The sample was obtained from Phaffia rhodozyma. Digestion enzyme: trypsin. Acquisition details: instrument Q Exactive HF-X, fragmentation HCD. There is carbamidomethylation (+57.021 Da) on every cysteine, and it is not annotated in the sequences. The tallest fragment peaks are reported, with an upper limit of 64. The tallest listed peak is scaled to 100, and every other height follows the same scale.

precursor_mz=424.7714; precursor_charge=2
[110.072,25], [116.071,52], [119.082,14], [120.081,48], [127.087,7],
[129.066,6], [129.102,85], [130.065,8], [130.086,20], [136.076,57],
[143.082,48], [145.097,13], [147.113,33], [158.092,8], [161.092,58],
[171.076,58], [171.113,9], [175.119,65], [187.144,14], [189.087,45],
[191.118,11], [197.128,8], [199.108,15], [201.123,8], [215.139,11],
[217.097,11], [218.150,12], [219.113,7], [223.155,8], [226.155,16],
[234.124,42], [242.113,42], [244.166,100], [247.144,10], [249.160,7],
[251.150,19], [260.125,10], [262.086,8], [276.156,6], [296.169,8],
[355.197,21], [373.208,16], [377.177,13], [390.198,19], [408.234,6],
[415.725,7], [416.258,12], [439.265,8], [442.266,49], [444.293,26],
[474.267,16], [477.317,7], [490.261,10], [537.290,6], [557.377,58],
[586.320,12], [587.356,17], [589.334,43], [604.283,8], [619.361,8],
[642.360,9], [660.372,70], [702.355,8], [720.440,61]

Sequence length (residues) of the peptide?
Residues: 7.

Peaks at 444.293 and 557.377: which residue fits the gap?
The spacing comes out at 113.084. That corresponds to leucine or isoleucine (L/I), residue mass 113.084.

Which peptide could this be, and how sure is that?
KYIGVLR - firm, 99%

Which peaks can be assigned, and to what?
y1 +R 175.119
y4 +GVL 444.293
y5 +I 557.377
y6 +Y 720.440
y1-NH3 158.092
prec-NH3++ 416.258
Imm-Y 136.076
Probable second peptide in the scan: STAFPTPK [z=2] - y1 147.113, b2 189.087, y2 244.166, b3 260.125, y4 442.266, y5 589.334, y6 660.372